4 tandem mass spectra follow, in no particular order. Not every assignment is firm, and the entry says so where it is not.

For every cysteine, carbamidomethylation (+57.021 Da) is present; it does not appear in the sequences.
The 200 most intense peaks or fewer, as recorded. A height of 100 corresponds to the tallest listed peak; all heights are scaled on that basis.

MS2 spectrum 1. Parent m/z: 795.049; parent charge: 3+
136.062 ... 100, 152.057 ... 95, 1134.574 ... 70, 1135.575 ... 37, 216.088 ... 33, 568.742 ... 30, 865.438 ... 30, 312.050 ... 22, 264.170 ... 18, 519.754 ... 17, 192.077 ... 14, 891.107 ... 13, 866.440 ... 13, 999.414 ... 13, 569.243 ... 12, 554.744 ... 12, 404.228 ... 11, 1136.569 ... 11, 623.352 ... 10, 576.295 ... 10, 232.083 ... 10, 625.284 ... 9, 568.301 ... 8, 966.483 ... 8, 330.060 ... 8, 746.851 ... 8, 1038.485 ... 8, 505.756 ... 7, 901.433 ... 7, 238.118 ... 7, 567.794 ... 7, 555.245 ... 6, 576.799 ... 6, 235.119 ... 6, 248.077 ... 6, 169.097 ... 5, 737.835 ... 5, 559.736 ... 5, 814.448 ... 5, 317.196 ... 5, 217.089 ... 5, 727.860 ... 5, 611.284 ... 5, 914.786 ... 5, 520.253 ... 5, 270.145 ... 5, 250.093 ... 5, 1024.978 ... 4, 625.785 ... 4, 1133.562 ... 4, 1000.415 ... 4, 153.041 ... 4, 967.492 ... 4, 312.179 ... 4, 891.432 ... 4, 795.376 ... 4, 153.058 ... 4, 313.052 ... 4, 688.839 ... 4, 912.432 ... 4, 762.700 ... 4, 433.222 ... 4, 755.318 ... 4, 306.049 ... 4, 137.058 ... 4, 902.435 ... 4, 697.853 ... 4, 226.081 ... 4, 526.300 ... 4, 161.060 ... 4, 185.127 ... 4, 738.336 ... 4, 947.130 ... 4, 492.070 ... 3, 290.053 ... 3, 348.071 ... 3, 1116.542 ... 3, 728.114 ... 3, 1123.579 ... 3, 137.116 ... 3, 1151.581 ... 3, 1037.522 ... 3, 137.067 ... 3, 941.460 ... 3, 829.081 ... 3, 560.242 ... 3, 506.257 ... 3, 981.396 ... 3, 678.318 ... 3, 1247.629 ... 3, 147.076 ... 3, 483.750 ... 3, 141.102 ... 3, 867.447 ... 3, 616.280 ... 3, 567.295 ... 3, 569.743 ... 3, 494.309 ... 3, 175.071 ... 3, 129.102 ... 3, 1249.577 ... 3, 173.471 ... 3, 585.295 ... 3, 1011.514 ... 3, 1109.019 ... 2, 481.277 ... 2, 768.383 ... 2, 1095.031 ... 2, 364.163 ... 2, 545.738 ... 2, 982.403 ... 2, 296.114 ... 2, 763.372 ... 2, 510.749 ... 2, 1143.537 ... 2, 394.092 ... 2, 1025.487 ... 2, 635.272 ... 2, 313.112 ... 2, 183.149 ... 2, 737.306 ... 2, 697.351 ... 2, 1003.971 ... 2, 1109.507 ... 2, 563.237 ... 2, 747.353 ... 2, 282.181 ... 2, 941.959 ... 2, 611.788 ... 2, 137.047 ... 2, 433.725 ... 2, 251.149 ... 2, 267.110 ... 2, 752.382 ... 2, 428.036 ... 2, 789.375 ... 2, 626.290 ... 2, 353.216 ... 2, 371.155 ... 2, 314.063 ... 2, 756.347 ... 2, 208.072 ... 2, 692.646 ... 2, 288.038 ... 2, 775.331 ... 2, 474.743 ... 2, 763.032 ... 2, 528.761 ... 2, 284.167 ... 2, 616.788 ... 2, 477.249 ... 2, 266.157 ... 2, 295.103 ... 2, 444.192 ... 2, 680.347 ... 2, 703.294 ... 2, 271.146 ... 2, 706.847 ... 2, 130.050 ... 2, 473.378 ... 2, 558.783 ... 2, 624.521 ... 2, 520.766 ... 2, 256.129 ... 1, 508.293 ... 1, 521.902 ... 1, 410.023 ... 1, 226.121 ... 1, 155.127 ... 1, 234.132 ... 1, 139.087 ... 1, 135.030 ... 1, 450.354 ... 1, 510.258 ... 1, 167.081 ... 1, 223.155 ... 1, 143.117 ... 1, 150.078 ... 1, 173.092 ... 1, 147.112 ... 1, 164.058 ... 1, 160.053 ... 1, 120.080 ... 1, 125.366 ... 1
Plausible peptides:
1) R[Label:13C(6)15N(4)]PAS[Phospho]PSSPEHLPATPAESPAQR[Label:13C(6)15N(4)] 0.85
2) R[Label:13C(6)15N(4)]PASPSS[Phospho]PEHLPATPAESPAQR[Label:13C(6)15N(4)] 0.10
3) R[Label:13C(6)15N(4)]PASPS[Phospho]SPEHLPATPAESPAQR[Label:13C(6)15N(4)] 0.05
Formula: C85[13C]12H156N23[15N]8O36P; Theoretical neutral mass: 2382.1232 Da; Neutral mass: 2382.125 Da; Stretches of unproven order: P5-E9, P19-Q21
What each peak is (first sequence): y1 at 185.13, internal-SPA-18 at 238.12, b5-98^2 at 251.15, internal-SPA at 256.13, b2 at 264.17, internal-PAT at 270.15, internal-PAT M+1 at 271.15, internal-LPA at 282.18, b3-18 at 317.20, internal-PEH at 364.16, b4-98 at 404.23, y8^2 at 433.22, y8^2 M+1 at 433.73, y9-18^2 at 474.74, internal-PEHL at 477.25, y4 at 481.28, y9^2 at 483.75, y10-18^2 at 510.26, y10-17^2 at 510.75, b10-98^2 at 519.75, b10-98^2 M+1 at 520.25, y11-18^2 at 558.78, b10-18^2 at 559.74, b10-18^2 M+1 at 560.24, y11^2 at 567.79, y5 at 568.30, b10^2 at 568.74, b10^2 M+1 at 569.24, b10^2 M+2 at 569.74, b11-98^2 at 576.30, b11-98^2 M+1 at 576.80, b11-18^2 at 616.28, b11-18^2 M+1 at 616.79, b11^2 at 625.28, b11^2 M+1 at 625.79, b11^2 M+2 at 626.29, internal-PSSPEH at 635.27, y6 at 697.35, b7-18 at 755.32, y7 at 768.38, prec-17^3 at 789.38, y8 at 865.44, y8 M+1 at 866.44, y8 M+2 at 867.45, b9-98 at 901.43, b9-98 M+1 at 902.44, y18^2 at 941.46, y18^2 M+1 at 941.96, y9 at 966.48, y9 M+1 at 967.49, b9-18 at 981.40, b9-18 M+1 at 982.40, b9 at 999.41, b9 M+1 at 1000.42, y20-98^2 at 1011.51, y19^2 at 1024.98, y19^2 M+1 at 1025.49, y10 at 1037.52, b10-98 at 1038.49, y21^2 at 1109.02, y21^2 M+1 at 1109.51, y11-18 at 1116.54, y11 at 1134.57, y11 M+1 at 1135.58, y11 M+2 at 1136.57, b11-98 at 1151.58, b11 at 1249.58

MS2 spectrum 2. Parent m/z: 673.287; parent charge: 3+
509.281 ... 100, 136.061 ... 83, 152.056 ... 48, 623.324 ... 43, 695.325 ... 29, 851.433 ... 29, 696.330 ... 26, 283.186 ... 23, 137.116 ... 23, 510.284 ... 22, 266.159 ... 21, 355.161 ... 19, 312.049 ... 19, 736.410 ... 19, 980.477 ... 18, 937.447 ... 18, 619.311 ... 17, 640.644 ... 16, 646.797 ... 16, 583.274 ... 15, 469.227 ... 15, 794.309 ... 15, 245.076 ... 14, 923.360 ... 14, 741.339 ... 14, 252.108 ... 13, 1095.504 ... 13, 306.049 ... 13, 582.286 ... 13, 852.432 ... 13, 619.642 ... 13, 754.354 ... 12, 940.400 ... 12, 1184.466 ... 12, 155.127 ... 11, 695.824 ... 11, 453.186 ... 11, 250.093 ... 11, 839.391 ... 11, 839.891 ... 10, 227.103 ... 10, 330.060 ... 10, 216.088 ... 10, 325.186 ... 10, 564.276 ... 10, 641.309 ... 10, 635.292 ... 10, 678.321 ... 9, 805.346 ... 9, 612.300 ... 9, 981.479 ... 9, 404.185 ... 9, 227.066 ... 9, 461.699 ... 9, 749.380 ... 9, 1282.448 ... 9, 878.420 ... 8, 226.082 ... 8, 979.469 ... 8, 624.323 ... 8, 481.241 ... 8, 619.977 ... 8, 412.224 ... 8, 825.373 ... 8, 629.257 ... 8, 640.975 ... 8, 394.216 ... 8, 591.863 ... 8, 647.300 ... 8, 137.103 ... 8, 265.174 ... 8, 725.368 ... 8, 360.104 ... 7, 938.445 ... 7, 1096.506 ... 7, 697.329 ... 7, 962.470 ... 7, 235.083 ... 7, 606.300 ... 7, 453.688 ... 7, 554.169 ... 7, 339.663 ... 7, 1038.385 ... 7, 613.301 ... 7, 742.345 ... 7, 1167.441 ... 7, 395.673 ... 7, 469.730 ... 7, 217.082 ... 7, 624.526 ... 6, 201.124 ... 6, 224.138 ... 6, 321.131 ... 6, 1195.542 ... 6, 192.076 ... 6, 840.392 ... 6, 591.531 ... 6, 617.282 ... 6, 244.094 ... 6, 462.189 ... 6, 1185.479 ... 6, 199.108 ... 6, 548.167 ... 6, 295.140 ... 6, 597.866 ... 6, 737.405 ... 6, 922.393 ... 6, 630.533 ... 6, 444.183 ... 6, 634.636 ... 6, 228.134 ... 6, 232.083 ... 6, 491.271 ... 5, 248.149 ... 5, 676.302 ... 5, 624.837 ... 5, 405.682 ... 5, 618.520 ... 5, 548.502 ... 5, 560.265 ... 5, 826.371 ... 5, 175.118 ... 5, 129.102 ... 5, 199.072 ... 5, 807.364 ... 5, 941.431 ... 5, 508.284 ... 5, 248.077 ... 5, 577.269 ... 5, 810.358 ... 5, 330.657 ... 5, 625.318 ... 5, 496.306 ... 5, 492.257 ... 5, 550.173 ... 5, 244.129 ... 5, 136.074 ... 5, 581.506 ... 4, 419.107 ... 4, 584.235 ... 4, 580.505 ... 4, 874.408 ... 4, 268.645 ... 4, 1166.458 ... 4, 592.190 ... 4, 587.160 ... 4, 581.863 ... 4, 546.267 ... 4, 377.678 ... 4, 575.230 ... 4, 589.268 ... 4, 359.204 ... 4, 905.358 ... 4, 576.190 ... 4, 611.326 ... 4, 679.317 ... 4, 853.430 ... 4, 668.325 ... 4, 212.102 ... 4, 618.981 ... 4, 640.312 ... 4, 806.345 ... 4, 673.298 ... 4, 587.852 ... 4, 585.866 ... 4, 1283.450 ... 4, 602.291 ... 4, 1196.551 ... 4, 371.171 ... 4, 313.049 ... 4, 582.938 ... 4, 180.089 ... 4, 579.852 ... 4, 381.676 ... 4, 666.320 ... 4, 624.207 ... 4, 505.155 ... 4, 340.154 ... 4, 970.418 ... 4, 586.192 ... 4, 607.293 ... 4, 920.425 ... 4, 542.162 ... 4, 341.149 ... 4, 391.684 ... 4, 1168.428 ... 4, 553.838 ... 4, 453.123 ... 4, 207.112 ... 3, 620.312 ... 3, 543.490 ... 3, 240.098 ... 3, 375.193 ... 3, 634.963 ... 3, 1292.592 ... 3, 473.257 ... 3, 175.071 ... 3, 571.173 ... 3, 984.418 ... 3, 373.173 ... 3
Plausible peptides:
1) GR[Label:13C(6)15N(4)]TSS[Phospho]TNEDEDLNPEQK[Label:13C(6)15N(2)] 0.50
2) GR[Label:13C(6)15N(4)]TS[Phospho]STNEDEDLNPEQK[Label:13C(6)15N(2)] 0.35
3) GR[Label:13C(6)15N(4)]TSST[Phospho]NEDEDLNPEQK[Label:13C(6)15N(2)] 0.10
Neutral mass: 2016.839 Da
What each peak is (first sequence): y1-18 at 137.12, y1 at 155.13, b2-17 at 207.11, b2 at 224.14, y2-18 at 265.17, y2-17 at 266.16, y2 at 283.19, b3 at 325.19, internal-NPE at 341.15, internal-PEQ at 355.16, internal-DED at 360.10, y3-18 at 394.22, b4 at 412.22, b5-98 at 481.24, y4-18 at 491.27, y4-17 at 492.26, y4 at 509.28, y4 M+1 at 510.28, b6-98 at 582.29, y5-17 at 606.30, y5 at 623.32, y5 M+1 at 624.32, y5 M+2 at 625.32, prec^3 at 673.30, y6 at 736.41, y6 M+1 at 737.41, b7 at 794.31, b8-98 at 825.37, b8-98 M+1 at 826.37, y7 at 851.43, y7 M+1 at 852.43, y7 M+2 at 853.43, b8 at 923.36, b9-98 at 940.40, y8-18 at 962.47, y8 at 980.48, y8 M+1 at 981.48, b9 at 1038.39, y9 at 1095.50, y9 M+1 at 1096.51, b10 at 1167.44, b10 M+1 at 1168.43, b11-98 at 1184.47, b11-98 M+1 at 1185.48, b11 at 1282.45, b11 M+1 at 1283.45

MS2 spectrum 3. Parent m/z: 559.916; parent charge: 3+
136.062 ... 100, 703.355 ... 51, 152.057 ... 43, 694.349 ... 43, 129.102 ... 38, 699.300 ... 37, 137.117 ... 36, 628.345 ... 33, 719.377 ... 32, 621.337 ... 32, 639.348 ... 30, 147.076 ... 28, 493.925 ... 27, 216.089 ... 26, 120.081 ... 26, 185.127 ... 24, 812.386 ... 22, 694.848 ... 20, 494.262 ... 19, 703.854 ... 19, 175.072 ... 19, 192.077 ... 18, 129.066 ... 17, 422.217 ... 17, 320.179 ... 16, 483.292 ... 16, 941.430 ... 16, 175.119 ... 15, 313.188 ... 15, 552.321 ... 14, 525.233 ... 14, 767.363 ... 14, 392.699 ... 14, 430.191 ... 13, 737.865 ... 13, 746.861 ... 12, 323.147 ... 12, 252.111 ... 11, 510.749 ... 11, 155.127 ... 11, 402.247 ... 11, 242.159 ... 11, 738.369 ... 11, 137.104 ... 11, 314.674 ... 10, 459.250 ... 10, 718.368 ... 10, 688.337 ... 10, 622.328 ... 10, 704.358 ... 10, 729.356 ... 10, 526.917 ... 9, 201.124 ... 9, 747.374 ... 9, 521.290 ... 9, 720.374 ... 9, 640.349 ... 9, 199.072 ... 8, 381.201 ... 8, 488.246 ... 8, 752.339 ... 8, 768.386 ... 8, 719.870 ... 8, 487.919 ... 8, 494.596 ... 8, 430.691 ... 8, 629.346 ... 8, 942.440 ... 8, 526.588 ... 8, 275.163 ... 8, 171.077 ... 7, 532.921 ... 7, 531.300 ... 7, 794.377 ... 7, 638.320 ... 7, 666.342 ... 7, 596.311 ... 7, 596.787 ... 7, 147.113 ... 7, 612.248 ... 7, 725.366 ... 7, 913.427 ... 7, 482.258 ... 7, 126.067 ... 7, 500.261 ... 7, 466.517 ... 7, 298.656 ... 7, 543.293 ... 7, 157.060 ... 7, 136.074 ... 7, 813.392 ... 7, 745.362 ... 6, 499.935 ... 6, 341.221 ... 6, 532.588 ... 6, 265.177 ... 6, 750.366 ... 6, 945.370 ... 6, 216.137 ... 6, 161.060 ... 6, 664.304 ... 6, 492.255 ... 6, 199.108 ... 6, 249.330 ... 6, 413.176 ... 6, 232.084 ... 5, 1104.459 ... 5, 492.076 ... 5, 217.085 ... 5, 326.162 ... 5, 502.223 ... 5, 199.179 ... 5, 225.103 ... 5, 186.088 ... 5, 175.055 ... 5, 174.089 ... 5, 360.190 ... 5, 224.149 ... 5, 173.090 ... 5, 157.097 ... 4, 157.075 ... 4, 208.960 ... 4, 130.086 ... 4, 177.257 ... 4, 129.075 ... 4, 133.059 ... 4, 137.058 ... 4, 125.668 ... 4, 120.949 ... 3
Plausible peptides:
1) SSGGR[Label:13C(6)15N(4)]EDLESS[Phospho]GLQR[Label:13C(6)15N(4)] 0.90
2) SSGGR[Label:13C(6)15N(4)]EDLES[Phospho]SGLQR[Label:13C(6)15N(4)] 0.10
Formula: C49[13C]12H105N14[15N]8O30P; Theoretical neutral mass: 1676.7270 Da; Neutral mass: 1676.726 Da; Stretches of unproven order: G3-R5, E6-D7, S10-S11, G12-L13
What each peak is (first sequence): a2 at 147.08, b2-18 at 157.06, y2^2 at 157.10, b2 at 175.07, y1 at 185.13, y4^2 at 242.16, y2 at 313.19, y6-98^2 at 320.18, y4 at 483.29, y5-98 at 552.32, y10^2 at 612.25, y6-98 at 639.35, y6-98 M+1 at 640.35, b7 at 699.30, y13-98^2 at 703.36, y13-98^2 M+1 at 703.85, y13-98^2 M+2 at 704.36, y14-98^2 at 746.86, y14-98^2 M+1 at 747.37, y13^2 at 752.34, y7-98 at 768.39, b8-18 at 794.38, b8 at 812.39, b8 M+1 at 813.39, a9 at 913.43, b9 at 941.43, b9 M+1 at 942.44

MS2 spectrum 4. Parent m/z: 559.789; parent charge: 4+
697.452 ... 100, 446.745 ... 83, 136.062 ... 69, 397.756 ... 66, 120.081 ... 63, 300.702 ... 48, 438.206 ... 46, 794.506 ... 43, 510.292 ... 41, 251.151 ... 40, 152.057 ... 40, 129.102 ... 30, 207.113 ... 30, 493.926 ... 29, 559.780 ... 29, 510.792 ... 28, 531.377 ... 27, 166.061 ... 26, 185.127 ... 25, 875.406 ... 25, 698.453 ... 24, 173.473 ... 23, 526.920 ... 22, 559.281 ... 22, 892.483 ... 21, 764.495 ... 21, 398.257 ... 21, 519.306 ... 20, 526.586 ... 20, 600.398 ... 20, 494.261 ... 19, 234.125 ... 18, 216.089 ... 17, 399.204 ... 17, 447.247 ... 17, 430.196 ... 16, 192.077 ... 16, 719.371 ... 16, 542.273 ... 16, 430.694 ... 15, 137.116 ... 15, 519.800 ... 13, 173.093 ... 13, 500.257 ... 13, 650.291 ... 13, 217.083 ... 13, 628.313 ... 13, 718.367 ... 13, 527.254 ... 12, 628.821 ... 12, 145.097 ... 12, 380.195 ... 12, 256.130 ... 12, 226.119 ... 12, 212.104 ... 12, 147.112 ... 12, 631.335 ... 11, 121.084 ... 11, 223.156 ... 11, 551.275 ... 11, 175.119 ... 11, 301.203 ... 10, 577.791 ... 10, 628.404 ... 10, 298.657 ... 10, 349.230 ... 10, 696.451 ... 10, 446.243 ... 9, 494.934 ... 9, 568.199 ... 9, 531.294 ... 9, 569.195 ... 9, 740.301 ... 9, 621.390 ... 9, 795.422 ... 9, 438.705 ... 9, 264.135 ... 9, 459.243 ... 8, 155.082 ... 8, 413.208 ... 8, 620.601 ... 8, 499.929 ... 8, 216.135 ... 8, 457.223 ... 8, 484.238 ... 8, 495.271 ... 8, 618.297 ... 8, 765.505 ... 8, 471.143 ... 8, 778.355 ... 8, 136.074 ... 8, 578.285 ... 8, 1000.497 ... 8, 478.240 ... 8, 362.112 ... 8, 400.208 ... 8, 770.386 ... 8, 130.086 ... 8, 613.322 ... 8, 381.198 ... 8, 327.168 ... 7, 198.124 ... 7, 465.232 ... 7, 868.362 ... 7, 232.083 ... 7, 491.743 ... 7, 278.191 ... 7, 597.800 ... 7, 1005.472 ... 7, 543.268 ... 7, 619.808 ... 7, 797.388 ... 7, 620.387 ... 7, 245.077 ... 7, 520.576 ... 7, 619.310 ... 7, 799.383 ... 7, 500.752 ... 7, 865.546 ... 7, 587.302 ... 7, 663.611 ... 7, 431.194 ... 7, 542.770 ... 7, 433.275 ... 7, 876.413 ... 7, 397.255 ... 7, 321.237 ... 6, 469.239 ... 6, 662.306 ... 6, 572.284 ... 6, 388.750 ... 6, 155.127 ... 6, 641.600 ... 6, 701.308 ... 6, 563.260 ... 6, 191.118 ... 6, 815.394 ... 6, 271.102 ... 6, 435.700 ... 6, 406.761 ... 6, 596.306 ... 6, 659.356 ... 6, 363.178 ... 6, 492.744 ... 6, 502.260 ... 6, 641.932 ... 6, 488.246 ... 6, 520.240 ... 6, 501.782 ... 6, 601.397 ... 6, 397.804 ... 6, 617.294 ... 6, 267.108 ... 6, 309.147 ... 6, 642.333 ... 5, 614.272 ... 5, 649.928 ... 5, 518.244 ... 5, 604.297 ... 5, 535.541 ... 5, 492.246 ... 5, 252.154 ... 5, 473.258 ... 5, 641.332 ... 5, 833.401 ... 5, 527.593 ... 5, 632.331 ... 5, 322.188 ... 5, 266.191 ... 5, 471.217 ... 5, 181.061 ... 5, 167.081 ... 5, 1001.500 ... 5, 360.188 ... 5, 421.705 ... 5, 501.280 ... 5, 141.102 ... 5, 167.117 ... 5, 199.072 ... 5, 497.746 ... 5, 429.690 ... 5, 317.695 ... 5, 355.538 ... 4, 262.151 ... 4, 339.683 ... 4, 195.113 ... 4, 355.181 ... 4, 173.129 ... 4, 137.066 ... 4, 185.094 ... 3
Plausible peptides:
1) IHEK[Label:13C(6)15N(2)]DPNSATATAPPS[Phospho]PLK[Label:13C(6)15N(2)]R[Label:13C(6)15N(4)] 0.99
Formula: C74[13C]18H153N20[15N]8O33P; Theoretical neutral mass: 2235.1259 Da; Neutral mass: 2235.127 Da; Stretches of unproven order: I1-H2, K4-D5, P6-S8, A11-A13, P15-S16, P17-L18
What each peak is: y1-18 at 167.12, y1 at 185.13, a2 at 223.16, b2 at 251.15, b2 M+1 at 252.15, y4^2 at 266.19, y5-98^2 at 300.70, y5-98^2 M+1 at 301.20, y2 at 321.24, y6-98^2 at 349.23, internal-PPS[Phospho] at 362.11, b3 at 380.20, y7-98^2 at 397.76, y7-98^2 M+1 at 398.26, b7-17^2 at 413.21, y8-98^2 at 433.28, y7^2 at 446.75, y7^2 M+1 at 447.25, b8^2 at 465.23, internal-PNSAT at 471.22, y8-18^2 at 473.26, internal-EK[Label:13C(6)15N(2)]DP at 478.24, b9-18^2 at 491.74, b9-18^2 M+1 at 492.25, b9-18^2 M+2 at 492.74, b9^2 at 500.75, internal-HEK[Label:13C(6)15N(2)]D at 518.24, y4 at 531.38, b10-18^2 at 542.27, b10-18^2 M+1 at 542.77, b10-18^2 M+2 at 543.27, b10^2 at 551.28, b11-18^2 at 577.79, b11-17^2 at 578.29, y5-98 at 600.40, y5-98 M+1 at 601.40, b5-18 at 613.32, b12-18^2 at 628.31, b12-18^2 M+1 at 628.82, b5 at 631.34, b5 M+1 at 632.33, y6-98 at 697.45, y6-98 M+1 at 698.45, y7-98 at 794.51, y6 at 795.42, y8-98 at 865.55, y7 at 892.48, b9 at 1000.50, b9 M+1 at 1001.50

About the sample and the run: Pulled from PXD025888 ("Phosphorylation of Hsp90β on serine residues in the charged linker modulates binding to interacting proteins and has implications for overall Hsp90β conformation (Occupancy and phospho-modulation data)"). The specimen is from Homo sapiens. Data were collected on Orbitrap Fusion.